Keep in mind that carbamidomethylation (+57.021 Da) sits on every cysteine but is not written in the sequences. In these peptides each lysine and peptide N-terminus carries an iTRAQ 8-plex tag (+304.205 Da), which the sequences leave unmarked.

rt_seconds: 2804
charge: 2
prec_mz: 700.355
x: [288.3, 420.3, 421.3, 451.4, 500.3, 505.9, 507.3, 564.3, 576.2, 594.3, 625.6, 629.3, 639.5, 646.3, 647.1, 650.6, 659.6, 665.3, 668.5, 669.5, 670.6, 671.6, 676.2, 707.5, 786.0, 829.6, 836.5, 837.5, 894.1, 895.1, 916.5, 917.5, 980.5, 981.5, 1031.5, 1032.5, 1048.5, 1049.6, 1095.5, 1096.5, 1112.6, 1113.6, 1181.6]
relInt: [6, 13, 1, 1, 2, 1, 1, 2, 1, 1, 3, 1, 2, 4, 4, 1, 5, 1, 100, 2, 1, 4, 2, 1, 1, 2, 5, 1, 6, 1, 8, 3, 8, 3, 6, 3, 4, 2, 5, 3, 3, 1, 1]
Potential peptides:
1. DSSIEM[+15.9949]ELR: 90%
Mods: oxidation on M6; Chemical formula: C50[13C]7H98N15[15N]O22S; Calculated mass: 1398.6967 Da; Matched intensity: 21%; Cleavages seen: 3 of 8
Assigned peaks: {"y(2)": 288.3, "b(1)": 420.3, "b(1) isotope": 421.3, "b(5)": 836.5, "b(5) isotope": 837.5, "y(8)": 980.5, "y(8) isotope": 981.5, "b(7)-NH3": 1095.5, "b(7)-NH3 isotope": 1096.5, "b(7)": 1112.6, "b(7) isotope": 1113.6}

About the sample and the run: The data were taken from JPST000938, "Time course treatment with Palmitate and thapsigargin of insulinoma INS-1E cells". The sample derives from Rattus rattus. Sample details: material: INS-1E insulinoma cells; strain: INS-1E. Protease for the digest: trypsin. Acquisition: CID on LTQ Orbitrap Velos. Fragment masses are of low resolution, good to about 0.5 m/z.